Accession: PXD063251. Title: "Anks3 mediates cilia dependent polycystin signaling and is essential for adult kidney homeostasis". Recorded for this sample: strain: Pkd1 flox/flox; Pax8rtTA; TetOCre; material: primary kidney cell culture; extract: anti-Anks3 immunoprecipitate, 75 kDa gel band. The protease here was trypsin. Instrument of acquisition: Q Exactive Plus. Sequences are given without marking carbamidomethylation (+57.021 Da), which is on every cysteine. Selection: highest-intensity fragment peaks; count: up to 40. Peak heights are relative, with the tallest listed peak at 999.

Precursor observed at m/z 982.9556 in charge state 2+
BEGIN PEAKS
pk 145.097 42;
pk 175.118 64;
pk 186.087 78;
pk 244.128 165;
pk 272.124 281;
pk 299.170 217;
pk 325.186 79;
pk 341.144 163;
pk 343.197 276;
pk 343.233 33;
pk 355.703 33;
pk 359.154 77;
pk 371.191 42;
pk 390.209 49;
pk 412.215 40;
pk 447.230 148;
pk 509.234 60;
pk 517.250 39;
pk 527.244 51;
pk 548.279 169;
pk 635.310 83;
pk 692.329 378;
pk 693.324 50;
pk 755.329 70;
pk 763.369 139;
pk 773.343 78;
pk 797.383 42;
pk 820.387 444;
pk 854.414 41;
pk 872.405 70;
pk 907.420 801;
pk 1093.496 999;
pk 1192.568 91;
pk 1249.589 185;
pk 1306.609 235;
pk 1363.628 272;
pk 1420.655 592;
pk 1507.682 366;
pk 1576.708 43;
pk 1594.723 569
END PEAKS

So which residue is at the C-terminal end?
Arginine, i.e. R.

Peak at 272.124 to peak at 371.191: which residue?
That is a gap of 99.067, so it matches valine (V) (residue mass 99.068).

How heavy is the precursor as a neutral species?
1963.897 Da, calculated as (m/z − 1.00728) × 2.

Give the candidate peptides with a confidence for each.
- VN(deam)GVSSGGGGVWSGAGSTGSQR [fairly high, 95%]

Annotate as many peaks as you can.
175.118 = y1, 186.087 = int. GAG, 244.128 = a3, 272.124 = b3, 343.197 = a4, 359.154 = int. N(deam)GVS, 371.191 = b4, 390.209 = y3, 447.230 = y4, 527.244 = b6-H2O, 548.279 = y5, 635.310 = y6, 692.329 = y7, 755.329 = b10-H2O, 763.369 = y8, 773.343 = b10, 820.387 = y9, 872.405 = b11, 907.420 = y10, 1093.496 = y11, 1192.568 = y12, 1249.589 = y13, 1306.609 = y14, 1363.628 = y15, 1420.655 = y16, 1507.682 = y17, 1576.708 = y18-H2O, 1594.723 = y18

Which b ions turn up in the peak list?
b3, b4, b10 and b11.

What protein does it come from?
Myotubularin-related protein 10 (Mtmr10, Q7TPM9), residues 192 to 213.

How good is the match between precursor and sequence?
Theoretical m/z 982.9565; mass error -0.9 ppm.

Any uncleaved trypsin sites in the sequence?
There are none.